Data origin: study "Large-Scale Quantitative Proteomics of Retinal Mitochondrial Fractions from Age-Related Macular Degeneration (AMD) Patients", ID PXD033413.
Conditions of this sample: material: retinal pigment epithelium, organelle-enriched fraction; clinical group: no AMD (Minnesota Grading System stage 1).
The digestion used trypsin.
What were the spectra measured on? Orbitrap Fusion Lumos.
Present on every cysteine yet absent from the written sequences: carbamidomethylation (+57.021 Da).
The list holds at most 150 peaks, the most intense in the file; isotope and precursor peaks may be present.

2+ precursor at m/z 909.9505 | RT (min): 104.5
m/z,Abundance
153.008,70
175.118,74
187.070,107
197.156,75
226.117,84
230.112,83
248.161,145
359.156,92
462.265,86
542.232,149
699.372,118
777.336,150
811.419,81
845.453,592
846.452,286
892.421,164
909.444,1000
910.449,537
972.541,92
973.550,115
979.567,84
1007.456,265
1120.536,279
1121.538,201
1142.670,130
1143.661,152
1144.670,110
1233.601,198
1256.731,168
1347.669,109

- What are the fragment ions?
  187.070 int(GE) | 230.112 b3 | 248.161 y2 | 359.156 b4 | 462.265 y4 | 699.372 b7 | 892.421 y8 | 1007.456 y9 | 1120.536 y10 | 1121.538 y10 isotope | 1233.601 y11 | 1347.669 y12

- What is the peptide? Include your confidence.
  TAGELNLLDSDLDVDTK, probability 0.99

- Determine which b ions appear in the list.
  b3, b4 and b7.